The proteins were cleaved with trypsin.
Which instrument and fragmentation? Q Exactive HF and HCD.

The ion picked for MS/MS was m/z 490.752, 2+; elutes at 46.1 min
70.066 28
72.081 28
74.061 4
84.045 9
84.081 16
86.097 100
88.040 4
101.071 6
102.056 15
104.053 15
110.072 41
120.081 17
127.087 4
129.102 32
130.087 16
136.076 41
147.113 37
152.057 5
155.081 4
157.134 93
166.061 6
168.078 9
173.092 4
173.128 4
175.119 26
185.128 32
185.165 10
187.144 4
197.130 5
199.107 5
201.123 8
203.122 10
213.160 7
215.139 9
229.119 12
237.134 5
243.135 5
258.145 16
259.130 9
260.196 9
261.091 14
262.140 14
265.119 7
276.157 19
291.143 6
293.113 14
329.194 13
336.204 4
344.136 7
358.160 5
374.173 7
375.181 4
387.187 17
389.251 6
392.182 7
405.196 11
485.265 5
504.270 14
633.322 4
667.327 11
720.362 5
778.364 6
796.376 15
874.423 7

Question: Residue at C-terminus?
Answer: K, lysine.

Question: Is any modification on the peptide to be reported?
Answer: No, nothing to report.

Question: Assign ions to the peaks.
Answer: imm(L/I) = 86.097, a2 = 157.134, imm(Y) = 136.076, y1 = 147.113, y1-H2O = 129.102, b2 = 185.128, imm(V) = 72.081, y2 = 276.157, y3-H2O = 387.187, imm(K-NH3) = 84.081, y2-H2O = 258.145, y1-NH3 = 130.087, imm(E) = 102.056, y6 = 796.376, y4 = 504.270, internal EY = 293.113, internal VE = 229.119, y5 = 667.327, y3 = 405.196, imm(E-H2O) = 84.045, y2-NH3 = 259.130, internal LE-CO = 215.139, internal VE-CO = 201.123, internal EYV = 392.182, internal EY-CO = 265.119, internal EYV-H2O = 374.173, y6-H2O = 778.364, internal LE = 243.135, internal VEE = 358.160

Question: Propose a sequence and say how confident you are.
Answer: {"ALEYVEEK": "99%"}

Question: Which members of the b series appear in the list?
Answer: b2.